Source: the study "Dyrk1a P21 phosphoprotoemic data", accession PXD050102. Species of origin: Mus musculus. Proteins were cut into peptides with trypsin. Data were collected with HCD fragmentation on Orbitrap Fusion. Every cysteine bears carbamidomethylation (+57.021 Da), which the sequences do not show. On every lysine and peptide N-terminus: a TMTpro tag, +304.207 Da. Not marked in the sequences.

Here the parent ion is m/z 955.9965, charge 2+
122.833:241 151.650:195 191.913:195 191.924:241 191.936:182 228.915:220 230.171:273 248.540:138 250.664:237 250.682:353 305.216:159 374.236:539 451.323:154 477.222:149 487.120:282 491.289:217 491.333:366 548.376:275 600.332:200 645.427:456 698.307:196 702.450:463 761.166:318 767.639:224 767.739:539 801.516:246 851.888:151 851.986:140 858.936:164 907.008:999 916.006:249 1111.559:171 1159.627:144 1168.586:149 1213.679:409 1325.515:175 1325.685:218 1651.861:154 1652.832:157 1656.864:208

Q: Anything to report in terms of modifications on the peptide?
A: Reportable modification: yes; phosphorylation on S1.

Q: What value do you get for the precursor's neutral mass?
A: 1909.978 Da = 2 × (m/z − 1.00728).

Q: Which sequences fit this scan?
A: S[Phospho]PEPEGEVGPPK
Est. probability: 99%

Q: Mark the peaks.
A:
y1 451.323
y2 548.376
y3 645.427
y4 702.450
y5 801.516
y9 1213.679
b3 698.307
y10-NH3 1325.685
b3-H3PO4 600.332
b8-H3PO4 1111.559
b9-H3PO4 1168.586
precursor-H3PO4²⁺ 907.008
whole tag 305.216

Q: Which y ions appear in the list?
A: y1, y2, y3, y4, y5 and y9.

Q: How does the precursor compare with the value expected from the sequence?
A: The theoretical value, m/z 955.9915, yields a relative error of +5.3 ppm.

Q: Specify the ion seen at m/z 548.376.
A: Assignment for m/z 548.376: y2, i.e. the last 2 residues (PK), charge 1+.